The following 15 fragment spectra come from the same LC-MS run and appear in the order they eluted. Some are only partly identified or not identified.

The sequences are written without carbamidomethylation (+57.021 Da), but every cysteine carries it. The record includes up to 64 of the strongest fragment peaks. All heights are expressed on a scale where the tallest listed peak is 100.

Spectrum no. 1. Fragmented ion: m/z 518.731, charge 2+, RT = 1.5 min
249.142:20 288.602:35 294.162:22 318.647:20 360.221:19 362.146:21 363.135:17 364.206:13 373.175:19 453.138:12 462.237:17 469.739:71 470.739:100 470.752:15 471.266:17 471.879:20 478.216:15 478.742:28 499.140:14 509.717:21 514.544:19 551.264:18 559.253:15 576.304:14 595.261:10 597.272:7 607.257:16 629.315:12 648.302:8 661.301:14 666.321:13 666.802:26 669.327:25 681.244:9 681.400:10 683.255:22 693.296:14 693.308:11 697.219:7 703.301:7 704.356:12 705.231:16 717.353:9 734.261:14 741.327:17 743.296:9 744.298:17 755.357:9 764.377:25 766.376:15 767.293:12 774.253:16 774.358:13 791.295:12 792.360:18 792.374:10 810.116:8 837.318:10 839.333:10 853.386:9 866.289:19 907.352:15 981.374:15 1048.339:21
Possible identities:
1. RHS[Phospho]SEGGVK 85%
2. RHSS[Phospho]EGGVK 15%
Positional isomers that this scan does not fully resolve.
Backbone bonds with an ion: 5 of 8; Source protein: Protein THEMIS2 (THEMIS2, Q5TEJ8); Position in protein: 565-573; Taxon: Homo sapiens
Explained peaks under the best match:
mz,ion
294.162,b2+
318.647,b6-H3PO4++
360.221,y4+
469.739,p-H3PO4++
509.717,p-H2O++
576.304,y6+
693.308,b7-H3PO4+
734.261,b6+
743.296,y7+
774.253,b7-NH3+
791.295,b7+
792.374,b8-H3PO4+

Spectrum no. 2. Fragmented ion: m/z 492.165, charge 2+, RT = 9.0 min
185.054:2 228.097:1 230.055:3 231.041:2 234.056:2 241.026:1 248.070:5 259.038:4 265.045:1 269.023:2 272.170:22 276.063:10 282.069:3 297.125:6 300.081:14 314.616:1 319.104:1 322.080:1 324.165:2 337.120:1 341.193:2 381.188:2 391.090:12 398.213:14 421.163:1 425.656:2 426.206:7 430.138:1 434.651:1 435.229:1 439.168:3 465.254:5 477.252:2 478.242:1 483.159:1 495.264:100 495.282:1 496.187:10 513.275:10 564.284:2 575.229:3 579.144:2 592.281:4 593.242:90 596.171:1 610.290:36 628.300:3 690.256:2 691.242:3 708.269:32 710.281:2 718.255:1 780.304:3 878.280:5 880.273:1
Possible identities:
1. DCDPGS[Phospho]PR 99%
Backbone bonds with an ion: 6 of 7; Source protein: Vigilin (HDLBP, Q00341); Position in protein: 939-946; Taxon: Homo sapiens
Explained peaks:
mz,ion
248.070,a2+
272.170,y2+
276.063,b2+
297.125,y5++
322.080,internal-PGS[Phospho]
341.193,y3-H3PO4+
391.090,b3+
398.213,y4-H3PO4+
430.138,internal-CDPG
434.651,y7++
439.168,y3+
483.159,p-H2O++
495.264,y5-H3PO4+
496.187,y4+
575.229,y5-H2O+
593.242,y5+
610.290,y6-H3PO4+
690.256,y6-H2O+
691.242,y6-NH3+
708.269,y6+

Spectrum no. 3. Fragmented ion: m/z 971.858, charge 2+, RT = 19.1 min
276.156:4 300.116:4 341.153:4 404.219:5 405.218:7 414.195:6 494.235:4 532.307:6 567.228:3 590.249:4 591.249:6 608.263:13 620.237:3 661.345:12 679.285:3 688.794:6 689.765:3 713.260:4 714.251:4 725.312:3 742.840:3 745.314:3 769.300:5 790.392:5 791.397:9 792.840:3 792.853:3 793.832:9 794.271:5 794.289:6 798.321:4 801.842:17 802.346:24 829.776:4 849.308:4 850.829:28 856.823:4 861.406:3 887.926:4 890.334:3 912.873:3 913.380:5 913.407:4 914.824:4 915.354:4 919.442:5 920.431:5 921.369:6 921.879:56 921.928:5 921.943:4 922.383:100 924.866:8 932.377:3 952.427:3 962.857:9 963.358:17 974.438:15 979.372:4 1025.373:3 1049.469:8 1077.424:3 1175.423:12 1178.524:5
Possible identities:
1. YSNKDCPDS[Phospho]AEEYER 90%
Backbone bonds with an ion: 5 of 14; Source protein: Cytoplasmic FMR1-interacting protein 1 (CYFIP1, Q7L576); Position in protein: 423-437; Taxon: Homo sapiens
Explained peaks:
mz,ion
590.249,b5-H2O+
591.249,b5-NH3+
608.263,b5+
689.765,b12-H3PO4++
725.312,y5+
890.334,y14++
962.857,p-H2O++
963.358,y7+
1175.423,y9+

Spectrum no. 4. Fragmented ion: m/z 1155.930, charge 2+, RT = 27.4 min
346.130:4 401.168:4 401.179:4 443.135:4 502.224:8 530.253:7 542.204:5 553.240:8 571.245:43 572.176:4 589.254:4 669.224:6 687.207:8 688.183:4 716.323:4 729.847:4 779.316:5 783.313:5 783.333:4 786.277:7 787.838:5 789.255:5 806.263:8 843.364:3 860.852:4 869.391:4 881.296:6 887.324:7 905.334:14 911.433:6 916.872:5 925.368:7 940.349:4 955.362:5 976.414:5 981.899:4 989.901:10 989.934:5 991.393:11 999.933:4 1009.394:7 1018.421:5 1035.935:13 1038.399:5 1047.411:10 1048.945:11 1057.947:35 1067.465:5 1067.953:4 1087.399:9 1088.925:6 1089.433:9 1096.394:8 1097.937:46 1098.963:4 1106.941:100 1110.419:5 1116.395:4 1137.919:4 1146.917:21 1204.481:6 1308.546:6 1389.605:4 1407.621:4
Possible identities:
1. ERDTS[Phospho]PDKGELVS[Phospho]DEEEDT 95%
Backbone bonds with an ion: 9 of 18; Source protein: TBC1 domain family member 2B (TBC1D2B, Q9UPU7); Position in protein: 945-963; Taxon: Homo sapiens
Explained peaks:
mz,ion
346.130,y3-H2O+
401.179,b3+
502.224,b4+
571.245,b5-H3PO4+
669.224,b5+
783.333,b7-H3PO4+
806.263,y7-H3PO4+
860.852,b15-H3PO4++
881.296,b7+
905.334,y15++
911.433,b8-H3PO4+
925.368,b16-H3PO4++
989.901,b17-H3PO4++
991.393,b8-H2O+
1009.394,b8+
1018.421,y9-H3PO4+
1047.411,b18-H3PO4++
1087.399,b18-H2O++
1096.394,b18++
1106.941,p-H3PO4++
1116.395,y9+
1146.917,p-H2O++
1204.481,y11-H3PO4+
1308.546,b11+
1389.605,b12-H2O+
1407.621,b12+

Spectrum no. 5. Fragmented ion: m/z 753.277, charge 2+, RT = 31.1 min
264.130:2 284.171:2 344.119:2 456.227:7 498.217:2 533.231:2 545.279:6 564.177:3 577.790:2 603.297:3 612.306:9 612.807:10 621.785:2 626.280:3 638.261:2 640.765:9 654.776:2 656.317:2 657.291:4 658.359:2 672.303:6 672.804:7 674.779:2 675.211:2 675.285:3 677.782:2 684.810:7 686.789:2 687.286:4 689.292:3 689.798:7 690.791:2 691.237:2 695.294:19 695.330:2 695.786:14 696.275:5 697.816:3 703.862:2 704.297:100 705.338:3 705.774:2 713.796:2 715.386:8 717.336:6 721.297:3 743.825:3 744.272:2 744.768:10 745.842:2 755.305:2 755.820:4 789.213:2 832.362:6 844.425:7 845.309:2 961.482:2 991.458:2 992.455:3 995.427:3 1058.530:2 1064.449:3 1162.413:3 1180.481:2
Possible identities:
1. S[Phospho]SMEM[Oxidation]EGIFNHK 55%
2. SS[Phospho]MEM[Oxidation]EGIFNHK 35%
Positional isomers that this scan does not fully resolve.
Source protein: Triple functional domain protein (TRIO, O75962); Position in protein: 1723-1734; Taxon: Homo sapiens
Explained peaks under the best match:
mz,ion
284.171,y2+
545.279,y4+
564.177,b5-H3PO4+
626.280,y10++
658.359,y5+
704.297,p-H3PO4++
715.386,y6+
744.272,p-H2O++
744.768,p-NH3++
844.425,y7+
991.458,y8+
992.455,y8+ isotope

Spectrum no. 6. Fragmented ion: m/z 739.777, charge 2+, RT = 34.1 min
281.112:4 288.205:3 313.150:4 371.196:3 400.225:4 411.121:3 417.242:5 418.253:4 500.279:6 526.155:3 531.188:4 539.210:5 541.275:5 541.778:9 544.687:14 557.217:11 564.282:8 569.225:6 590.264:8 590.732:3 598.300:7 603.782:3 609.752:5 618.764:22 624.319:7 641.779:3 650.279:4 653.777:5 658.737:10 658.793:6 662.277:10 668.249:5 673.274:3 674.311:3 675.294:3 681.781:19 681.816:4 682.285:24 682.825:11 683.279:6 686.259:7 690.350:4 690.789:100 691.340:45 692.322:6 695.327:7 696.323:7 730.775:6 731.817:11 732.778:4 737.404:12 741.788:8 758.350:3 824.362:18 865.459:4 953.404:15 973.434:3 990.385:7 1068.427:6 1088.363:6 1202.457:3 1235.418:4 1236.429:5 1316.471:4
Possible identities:
1. GSVS[Phospho]DEEMM[Oxidation]ELR 95%
Backbone bonds with an ion: 8 of 11; Source protein: Plastin-2 (LCP1, P13796); Position in protein: 4-15; Taxon: Homo sapiens
Explained peaks:
mz,ion
288.205,y2+
313.150,b4-H3PO4+
400.225,y3-NH3+
411.121,b4+
417.242,y3+
500.279,y4-CH4SO+
526.155,b5+
557.217,b6-H3PO4+
564.282,y4+
569.225,y9-H3PO4++
618.764,y10-H3PO4++
658.737,y10-H2O++
662.277,y11-H3PO4++
686.259,b7-H3PO4+
690.789,p-H3PO4++
695.327,y5+
730.775,p-H2O++
824.362,y6+
953.404,y7+
1068.427,y8+
1235.418,y9+
1236.429,y9+ isotope
1316.471,y10-H2O+

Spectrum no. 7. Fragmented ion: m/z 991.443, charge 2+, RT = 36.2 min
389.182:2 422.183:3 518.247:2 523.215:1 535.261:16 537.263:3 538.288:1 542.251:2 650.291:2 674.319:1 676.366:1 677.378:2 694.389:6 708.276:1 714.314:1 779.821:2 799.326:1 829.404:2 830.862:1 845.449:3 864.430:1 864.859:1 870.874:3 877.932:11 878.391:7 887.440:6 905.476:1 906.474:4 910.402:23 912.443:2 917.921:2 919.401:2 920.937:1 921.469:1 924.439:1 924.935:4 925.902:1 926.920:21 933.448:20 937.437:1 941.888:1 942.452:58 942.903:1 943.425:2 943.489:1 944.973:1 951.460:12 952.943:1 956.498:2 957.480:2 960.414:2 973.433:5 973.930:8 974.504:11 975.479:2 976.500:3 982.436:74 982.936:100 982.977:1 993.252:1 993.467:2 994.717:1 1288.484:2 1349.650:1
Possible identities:
1. EPPTIRPNS[Phospho]PYDLCSR 99%
Backbone bonds with an ion: 9 of 15; Source protein: Ubiquitin carboxyl-terminal hydrolase 28 (USP28, Q96RU2); Position in protein: 1045-1060; Taxon: Homo sapiens
Explained peaks:
mz,ion
422.183,y3+
535.261,y4+
538.288,b5+
650.291,y5+
676.366,b6-H2O+
694.389,b6+
829.404,y14-H3PO4++
877.932,y15-H3PO4++
878.391,y14++
905.476,b8+
910.402,y7+
917.921,y15-H2O++
926.920,y15++
942.452,p-H3PO4++
974.504,b9-H3PO4+
982.436,p-H2O++
982.936,p-NH3++
1288.484,y10+
1349.650,b12-H3PO4+

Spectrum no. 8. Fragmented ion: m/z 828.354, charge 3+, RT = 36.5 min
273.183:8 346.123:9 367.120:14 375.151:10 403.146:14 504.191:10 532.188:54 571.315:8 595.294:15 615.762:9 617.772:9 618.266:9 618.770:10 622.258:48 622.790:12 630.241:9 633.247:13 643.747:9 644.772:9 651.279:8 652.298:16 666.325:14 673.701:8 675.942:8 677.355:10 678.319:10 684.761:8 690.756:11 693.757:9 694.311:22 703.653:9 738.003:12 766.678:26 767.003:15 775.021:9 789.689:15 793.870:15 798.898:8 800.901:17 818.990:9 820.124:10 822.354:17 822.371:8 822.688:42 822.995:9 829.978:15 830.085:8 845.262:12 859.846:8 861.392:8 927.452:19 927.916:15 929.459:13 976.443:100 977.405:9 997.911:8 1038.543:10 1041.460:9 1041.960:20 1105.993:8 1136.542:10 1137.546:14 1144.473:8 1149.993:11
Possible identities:
1. GESEEPSS[Phospho]PQSLCHLVAPGHER 80%
2. GESEEPS[Phospho]SPQSLCHLVAPGHER 10%
Positional isomers that this scan does not fully resolve.
Source protein: Nesprin-2 (SYNE2, Q8WXH0); Position in protein: 6382-6403; Taxon: Homo sapiens
Explained peaks under the best match:
mz,ion
346.123,internal-ESE
375.151,a4+
403.146,b4+
504.191,a5+
532.188,b5+
595.294,y5+
666.325,y6+
800.901,y14++
822.354,p-H2O+++
822.688,p-NH3+++
859.846,b15++
927.452,y17-H3PO4++
927.916,y16++
976.443,y17++
1041.460,b20-H3PO4++
1041.960,b20-H3PO4++ isotope
1105.993,b21-H3PO4++

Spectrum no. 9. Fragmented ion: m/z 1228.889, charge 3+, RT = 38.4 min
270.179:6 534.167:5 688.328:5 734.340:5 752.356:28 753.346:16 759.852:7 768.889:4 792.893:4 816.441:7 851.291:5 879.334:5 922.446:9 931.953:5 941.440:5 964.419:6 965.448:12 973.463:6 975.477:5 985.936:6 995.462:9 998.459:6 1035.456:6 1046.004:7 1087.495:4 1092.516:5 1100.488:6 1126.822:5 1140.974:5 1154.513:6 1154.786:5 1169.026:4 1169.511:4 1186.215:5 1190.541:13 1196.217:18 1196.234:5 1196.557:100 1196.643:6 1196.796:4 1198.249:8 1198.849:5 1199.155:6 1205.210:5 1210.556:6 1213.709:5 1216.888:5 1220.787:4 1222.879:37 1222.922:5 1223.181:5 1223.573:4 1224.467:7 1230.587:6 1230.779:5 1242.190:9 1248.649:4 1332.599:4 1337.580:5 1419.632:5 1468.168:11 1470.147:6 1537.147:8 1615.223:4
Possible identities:
1. EKEDLHPDPEIQSVKDETFGEY[Phospho]SDSDEKPLK 35%
2. EKEDLHPDPEIQSVKDETFGEYS[Phospho]DSDEKPLK 20%
3. none of these 45%
Positional isomers that this scan does not fully resolve.
Explained peaks under the best match:
mz,ion
734.340,b6-H2O+
752.356,b6+
759.852,b13++
816.441,y7+
922.446,b16-NH3++
964.419,b8+
995.462,b17++
1046.004,b18++
1190.541,b10+
1196.234,p-H3PO4+++
1222.879,p-H2O+++
1223.181,p-NH3+++

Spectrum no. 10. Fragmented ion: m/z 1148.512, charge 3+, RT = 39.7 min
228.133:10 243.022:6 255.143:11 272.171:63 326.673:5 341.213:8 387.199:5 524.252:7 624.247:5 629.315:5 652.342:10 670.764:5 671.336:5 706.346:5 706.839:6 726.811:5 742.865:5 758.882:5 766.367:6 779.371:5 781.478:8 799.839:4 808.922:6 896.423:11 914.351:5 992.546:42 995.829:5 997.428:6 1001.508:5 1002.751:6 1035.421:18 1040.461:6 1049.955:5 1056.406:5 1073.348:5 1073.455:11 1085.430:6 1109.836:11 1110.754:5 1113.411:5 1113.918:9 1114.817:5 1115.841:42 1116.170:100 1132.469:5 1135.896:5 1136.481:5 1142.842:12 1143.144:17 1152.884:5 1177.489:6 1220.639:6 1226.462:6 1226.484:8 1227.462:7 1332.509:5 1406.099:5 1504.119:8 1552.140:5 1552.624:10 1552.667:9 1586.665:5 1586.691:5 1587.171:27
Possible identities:
1. VQIPVSRPDPEPVSDNEEDSY[Phospho]DEEIHDPR 55%
2. VQIPVSRPDPEPVSDNEEDS[Phospho]YDEEIHDPR 25%
3. none of these 20%
Positional isomers that this scan does not fully resolve.
Source protein: Tight junction protein 1 (TJP1, Q07157); Position in protein: 112-140; Taxon: Homo sapiens
Explained peaks under the best match:
mz,ion
228.133,b2+
255.143,y2-NH3+
272.171,y2+
341.213,b3+
387.199,y3+
524.252,y4+
652.342,internal-PVSRPD
670.764,y10++
808.922,b15++
914.351,y14++
992.546,b9+
1056.406,y17-NH3++
1113.411,y18++
1113.918,y18++ isotope
1115.841,p-H3PO4+++
1116.170,p-H3PO4+++ isotope
1142.842,p-NH3+++
1226.484,y20++
1332.509,y22++
1552.140,y26++
1586.665,b27++

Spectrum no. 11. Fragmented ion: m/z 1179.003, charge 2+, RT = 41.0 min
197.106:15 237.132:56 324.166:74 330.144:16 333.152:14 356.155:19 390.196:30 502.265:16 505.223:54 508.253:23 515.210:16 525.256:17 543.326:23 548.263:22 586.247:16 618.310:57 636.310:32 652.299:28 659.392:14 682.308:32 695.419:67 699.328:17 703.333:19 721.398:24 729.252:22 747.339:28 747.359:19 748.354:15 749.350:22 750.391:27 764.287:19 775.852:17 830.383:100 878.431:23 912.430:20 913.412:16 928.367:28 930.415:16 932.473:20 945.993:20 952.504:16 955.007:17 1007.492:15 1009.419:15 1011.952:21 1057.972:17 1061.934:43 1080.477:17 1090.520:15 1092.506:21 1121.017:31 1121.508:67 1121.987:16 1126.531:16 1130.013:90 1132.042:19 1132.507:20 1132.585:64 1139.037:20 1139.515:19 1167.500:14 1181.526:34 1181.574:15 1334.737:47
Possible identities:
1. VHSPSGALEECYVT[Phospho]EIDQDK 99%
Backbone bonds with an ion: 12 of 19; Source protein: Filamin-A (FLNA, P21333); Position in protein: 2368-2387; Taxon: Homo sapiens
Explained peaks:
mz,ion
237.132,b2+
324.166,b3+
390.196,y3+
505.223,y4+
508.253,b5+
618.310,y5+
636.310,b7+
747.359,y6+
830.383,y7-H3PO4+
878.431,b9+
928.367,y7+
1007.492,b10+
1009.419,y8-H2O+
1011.952,y18-H3PO4++
1080.477,y19-H3PO4++
1092.506,y9-H3PO4+
1130.013,p-H3PO4++
1139.515,a11+
1167.500,b11+

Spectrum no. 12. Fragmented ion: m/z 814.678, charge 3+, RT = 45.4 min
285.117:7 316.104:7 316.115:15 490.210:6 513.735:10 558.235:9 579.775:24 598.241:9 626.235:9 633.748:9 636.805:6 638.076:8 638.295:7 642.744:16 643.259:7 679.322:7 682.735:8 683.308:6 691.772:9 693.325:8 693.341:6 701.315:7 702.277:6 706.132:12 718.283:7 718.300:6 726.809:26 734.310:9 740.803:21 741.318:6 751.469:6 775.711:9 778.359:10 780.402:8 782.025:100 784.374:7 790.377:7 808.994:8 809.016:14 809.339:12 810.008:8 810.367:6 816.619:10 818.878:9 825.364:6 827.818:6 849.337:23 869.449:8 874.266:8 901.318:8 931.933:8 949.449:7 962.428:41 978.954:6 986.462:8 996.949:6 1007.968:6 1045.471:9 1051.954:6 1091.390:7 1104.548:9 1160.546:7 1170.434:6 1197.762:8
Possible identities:
1. DS[Phospho]FDDRGPSLNPVLDYDHGSR 65%
2. DSFDDRGPS[Phospho]LNPVLDYDHGSR 20%
Positional isomers that this scan does not fully resolve.
Source protein: Matrin-3 (MATR3, P43243); Position in protein: 187-207; Taxon: Homo sapiens
Explained peaks under the best match:
mz,ion
579.775,y10++
633.748,b11-H2O++
636.805,y11++
642.744,b11++
693.341,y12++
718.283,b6-H3PO4+
734.310,y6+
740.803,b13++
782.025,p-H3PO4+++
809.016,p-NH3+++
849.337,y7+
949.449,y17++
962.428,y8+
1170.434,b10+

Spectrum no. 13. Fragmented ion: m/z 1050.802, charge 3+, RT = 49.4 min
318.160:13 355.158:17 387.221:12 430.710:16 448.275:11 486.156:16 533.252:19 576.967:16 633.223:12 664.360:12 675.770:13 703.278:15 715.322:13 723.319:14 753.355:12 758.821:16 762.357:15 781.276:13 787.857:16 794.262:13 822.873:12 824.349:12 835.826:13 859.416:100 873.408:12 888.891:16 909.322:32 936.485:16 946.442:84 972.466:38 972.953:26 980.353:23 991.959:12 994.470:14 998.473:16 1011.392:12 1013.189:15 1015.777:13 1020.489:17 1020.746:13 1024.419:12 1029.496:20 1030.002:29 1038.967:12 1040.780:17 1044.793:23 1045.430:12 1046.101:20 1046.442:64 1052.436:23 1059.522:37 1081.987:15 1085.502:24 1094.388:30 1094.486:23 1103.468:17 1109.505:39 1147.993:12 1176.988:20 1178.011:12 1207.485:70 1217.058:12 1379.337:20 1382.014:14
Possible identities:
1. VEGS[Phospho]PTEEANLPTELQDNSLSPAASEAGEK 85%
2. none of these 15%
Backbone bonds with an ion: 10 of 29; Source protein: Lipopolysaccharide-responsive and beige-like anchor protein (LRBA, P50851); Position in protein: 1115-1144; Taxon: Homo sapiens
Explained peaks:
mz,ion
355.158,b4-H3PO4+
533.252,y5+
633.223,b6-H2O+
762.357,y8+
859.416,y9+
873.408,y17++
909.322,b8+
946.442,y10+
972.466,y19++
980.353,b9+
1020.489,y20-NH3++
1044.793,p-H2O+++
1059.522,y11+
1094.388,b10+
1109.505,b11-H3PO4+
1207.485,b11+

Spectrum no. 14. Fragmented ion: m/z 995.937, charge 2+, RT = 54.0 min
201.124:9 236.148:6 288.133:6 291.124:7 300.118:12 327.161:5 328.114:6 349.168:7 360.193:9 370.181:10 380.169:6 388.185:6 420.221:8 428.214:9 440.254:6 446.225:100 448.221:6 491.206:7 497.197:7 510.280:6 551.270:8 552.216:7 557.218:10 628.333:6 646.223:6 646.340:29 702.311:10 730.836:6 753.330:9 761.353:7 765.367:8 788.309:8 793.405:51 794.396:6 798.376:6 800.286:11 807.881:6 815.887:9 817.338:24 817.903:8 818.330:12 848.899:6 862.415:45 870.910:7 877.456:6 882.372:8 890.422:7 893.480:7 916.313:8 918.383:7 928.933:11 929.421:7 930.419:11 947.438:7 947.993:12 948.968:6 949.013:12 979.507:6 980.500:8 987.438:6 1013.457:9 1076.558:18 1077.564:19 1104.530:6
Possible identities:
1. IM[Oxidation]VGS[Phospho]TDDPSVFSLPDSK 50%
2. IM[Oxidation]VGST[Phospho]DDPSVFSLPDSK 50%
Positional isomers that this scan does not fully resolve.
Source protein: 5'-AMP-activated protein kinase subunit beta-2 (PRKAB2, O43741); Position in protein: 35-52; Taxon: Homo sapiens
Explained peaks under the best match:
mz,ion
201.124,internal-SL
300.118,internal-DPS
328.114,internal-DDP
349.168,y3+
360.193,b3+
428.214,y4-H2O+
446.225,y4+
628.333,y6-H2O+
646.340,y6+
702.311,b7-H3PO4+
793.405,y7+
800.286,b7+
817.338,b8-H3PO4+
979.507,y9+
1076.558,y10+
1077.564,y10+ isotope

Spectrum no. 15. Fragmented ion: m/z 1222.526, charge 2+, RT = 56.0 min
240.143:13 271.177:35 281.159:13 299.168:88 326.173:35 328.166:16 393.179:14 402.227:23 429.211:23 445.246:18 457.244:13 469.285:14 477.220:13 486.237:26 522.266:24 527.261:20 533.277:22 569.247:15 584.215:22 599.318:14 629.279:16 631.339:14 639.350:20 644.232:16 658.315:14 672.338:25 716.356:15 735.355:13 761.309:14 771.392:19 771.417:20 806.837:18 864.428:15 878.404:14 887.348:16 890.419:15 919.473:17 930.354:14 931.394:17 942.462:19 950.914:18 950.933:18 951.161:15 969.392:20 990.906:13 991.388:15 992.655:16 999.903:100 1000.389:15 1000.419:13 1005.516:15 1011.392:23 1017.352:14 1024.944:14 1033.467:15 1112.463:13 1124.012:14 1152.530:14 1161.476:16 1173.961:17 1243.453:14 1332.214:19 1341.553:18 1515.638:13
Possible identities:
1. NALFPEVFSPTPDENSDQNS[Phospho]R 85%
2. none of these 15%
Backbone bonds with an ion: 6 of 20; Source protein: Mitotic interactor and substrate of PLK1 (MISP, Q8IVT2); Position in protein: 567-587; Taxon: Homo sapiens
Explained peaks:
mz,ion
271.177,a3+
281.159,b3-H2O+
299.168,b3+
429.211,b4-NH3+
486.237,y4-H3PO4+
584.215,y4+
672.338,b6+
771.392,b7+
931.394,y8-H3PO4+
950.914,y17-H3PO4++
990.906,y17-H2O++
991.388,y17-NH3++
999.903,y17++
1005.516,b9+
1341.553,y12-H3PO4+

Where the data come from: Sample: Homo sapiens. Protease: trypsin. The experiment used autoflex as its mass spectrometer.